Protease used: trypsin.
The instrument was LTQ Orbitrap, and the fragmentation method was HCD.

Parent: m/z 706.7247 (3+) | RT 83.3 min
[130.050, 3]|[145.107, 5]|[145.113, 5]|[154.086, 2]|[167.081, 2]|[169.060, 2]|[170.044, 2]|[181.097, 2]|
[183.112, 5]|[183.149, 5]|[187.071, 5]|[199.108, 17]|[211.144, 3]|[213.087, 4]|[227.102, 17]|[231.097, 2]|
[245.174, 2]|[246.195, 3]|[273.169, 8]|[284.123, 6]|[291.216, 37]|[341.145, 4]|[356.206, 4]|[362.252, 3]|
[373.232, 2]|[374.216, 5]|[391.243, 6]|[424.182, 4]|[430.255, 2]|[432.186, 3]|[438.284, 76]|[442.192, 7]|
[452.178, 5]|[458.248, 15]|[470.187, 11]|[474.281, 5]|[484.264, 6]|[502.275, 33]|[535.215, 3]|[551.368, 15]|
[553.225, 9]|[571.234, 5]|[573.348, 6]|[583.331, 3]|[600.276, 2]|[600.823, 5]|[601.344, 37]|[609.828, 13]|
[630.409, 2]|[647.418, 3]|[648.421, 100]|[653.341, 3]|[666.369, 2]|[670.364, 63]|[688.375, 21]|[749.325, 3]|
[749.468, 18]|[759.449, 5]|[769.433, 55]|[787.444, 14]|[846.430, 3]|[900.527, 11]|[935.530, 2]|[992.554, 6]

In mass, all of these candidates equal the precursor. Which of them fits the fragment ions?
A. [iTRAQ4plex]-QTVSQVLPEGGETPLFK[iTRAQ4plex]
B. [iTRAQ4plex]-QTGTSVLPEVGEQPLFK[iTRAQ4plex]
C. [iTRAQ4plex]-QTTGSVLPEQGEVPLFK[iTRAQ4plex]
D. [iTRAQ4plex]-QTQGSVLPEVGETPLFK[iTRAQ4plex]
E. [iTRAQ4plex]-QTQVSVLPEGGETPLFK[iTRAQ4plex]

E, [iTRAQ4plex]-QTQVSVLPEGGETPLFK[iTRAQ4plex]. Compare the matched b and y ions: 14 for A, 6 for B, 6 for C, 9 for D and 16 for E.

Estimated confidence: almost certain
Peak annotations: y4 at 648.421, y2 at 438.284, b5-H2O at 670.364, b6-H2O at 769.433, y1 at 291.216, b4 at 601.344, b3 at 502.275, b5 at 688.375, y5 at 749.468, internal-TP at 199.108, internal-PE at 227.102, y3 at 551.368, b6 at 787.444, y10^2 at 609.828, b7 at 900.527, internal-PEGGE at 470.187, b1 at 273.169, y8 at 992.554, internal-PEG at 284.123, a4 at 573.348, b3-H2O at 484.264, internal-LP-CO at 183.149, y10-H2O^2 at 600.823, b2 at 374.216, internal-EG at 187.071, a6 at 759.449, a3 at 474.281, internal-PEGGET at 571.234, internal-PEGG at 341.145, b2-H2O at 356.206, internal-ET-H2O at 213.087, internal-LP at 211.144, b4-H2O at 583.331, y4-H2O at 630.409, y11^2 at 666.369, a1 at 245.174, y7 at 935.530, internal-EG-H2O at 169.060, internal-ET at 231.097, internal-TP-H2O at 181.097